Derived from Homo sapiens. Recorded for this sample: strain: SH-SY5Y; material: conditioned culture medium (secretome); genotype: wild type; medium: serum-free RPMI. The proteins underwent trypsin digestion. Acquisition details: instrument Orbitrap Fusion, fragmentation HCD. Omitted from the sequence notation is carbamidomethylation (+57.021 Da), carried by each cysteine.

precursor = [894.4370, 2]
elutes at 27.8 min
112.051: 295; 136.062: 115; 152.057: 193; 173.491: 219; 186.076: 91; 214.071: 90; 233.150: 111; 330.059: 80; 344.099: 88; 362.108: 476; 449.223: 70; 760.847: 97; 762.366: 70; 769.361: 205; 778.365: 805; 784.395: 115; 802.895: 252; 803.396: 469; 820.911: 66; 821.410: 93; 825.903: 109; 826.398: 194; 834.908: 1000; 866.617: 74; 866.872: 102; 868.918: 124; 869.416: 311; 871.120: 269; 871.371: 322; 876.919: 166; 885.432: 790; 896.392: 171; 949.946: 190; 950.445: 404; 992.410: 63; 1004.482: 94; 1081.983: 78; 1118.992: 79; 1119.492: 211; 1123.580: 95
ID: no confident match